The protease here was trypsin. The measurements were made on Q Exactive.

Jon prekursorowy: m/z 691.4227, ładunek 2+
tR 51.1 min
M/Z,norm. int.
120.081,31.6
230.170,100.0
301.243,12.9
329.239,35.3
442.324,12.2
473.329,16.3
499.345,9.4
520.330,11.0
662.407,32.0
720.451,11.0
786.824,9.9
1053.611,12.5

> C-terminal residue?
K, that is, lysine.

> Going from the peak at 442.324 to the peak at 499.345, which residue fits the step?
The difference is 57.021, which corresponds to glycine (G), residue mass 57.021.

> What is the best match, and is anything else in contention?
(tmt)-VLGYISSGK(tmt)
ID confidence: very high, 99%

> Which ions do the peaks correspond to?
intact tag	230.170
a1	301.243
b1	329.239
b2	442.324
b3	499.345
y3	520.330
b4	662.407
y5	720.451
y8	1053.611

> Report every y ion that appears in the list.
y3, y5 and y8.

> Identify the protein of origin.
aldehyde dehydrogenase (NAD(+)) (aldh2.1, Q7SXU3), residues 369 to 377 (other genes whose proteins hold it: 1).

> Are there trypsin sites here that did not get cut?
No missed cleavages.

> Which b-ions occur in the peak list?
b1, b2, b3 and b4.